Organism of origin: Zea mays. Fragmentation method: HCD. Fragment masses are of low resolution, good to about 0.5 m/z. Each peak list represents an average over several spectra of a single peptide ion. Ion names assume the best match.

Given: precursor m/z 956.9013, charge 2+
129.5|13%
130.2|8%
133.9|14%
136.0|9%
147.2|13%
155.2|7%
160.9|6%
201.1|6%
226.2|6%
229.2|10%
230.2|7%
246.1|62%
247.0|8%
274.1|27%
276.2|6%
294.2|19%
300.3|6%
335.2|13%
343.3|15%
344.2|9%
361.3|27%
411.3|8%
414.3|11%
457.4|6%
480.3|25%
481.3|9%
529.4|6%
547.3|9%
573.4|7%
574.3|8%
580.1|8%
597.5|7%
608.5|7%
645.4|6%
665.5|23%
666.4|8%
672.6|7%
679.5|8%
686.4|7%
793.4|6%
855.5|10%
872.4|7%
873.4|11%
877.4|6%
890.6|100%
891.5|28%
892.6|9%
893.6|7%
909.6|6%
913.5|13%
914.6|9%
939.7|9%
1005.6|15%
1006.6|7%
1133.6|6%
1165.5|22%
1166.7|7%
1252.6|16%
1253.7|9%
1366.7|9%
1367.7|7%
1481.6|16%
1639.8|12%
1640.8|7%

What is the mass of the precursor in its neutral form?
1911.788 Da; that is (m/z − 1.00728) times 2.

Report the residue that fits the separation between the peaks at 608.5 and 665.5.
They sit 57.0 apart, and that matches glycine (G) (residue mass 57.0).

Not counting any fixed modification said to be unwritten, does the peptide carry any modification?
Yep: carbamidomethylation on C1 and carbamidomethylation on C8.

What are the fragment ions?
130.2 [y1-NH3] | 147.2 [y1] | 246.1 [a2] | 274.1 [b2] | 276.2 [y2-H2O] | 294.2 [y2] | 343.3 [b3-H2O] | 361.3 [b3] | 414.3 [b4-H2O] | 480.3 [y3] | 481.3 [y3 13C] | 529.4 [b5-H2O] | 547.3 [b5] | 574.3 [y9-H2O²⁺] | 608.5 [y4] | 665.5 [y5] | 666.4 [y5 13C] | 793.4 [y6] | 872.4 [y7-H2O] | 873.4 [y7-NH3] | 890.6 [y7] | 891.5 [y7 13C] | 1005.6 [y8] | 1006.6 [y8 13C] | 1165.5 [y9] | 1166.7 [y9 13C] | 1252.6 [y10] | 1253.7 [y10 13C] | 1366.7 [y11] | 1367.7 [y11 13C] | 1481.6 [y12] | 1639.8 [y14] | 1640.8 [y14 13C]

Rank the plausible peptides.
C[+57.0215]LSADNSC[+57.0215]DPQGQWFK
Assignment confidence: 99%

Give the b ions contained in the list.
b2, b3 and b5.

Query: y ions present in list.
y1, y2, y3, y4, y5, y6, y7, y8, y9, y10, y11, y12 and y14.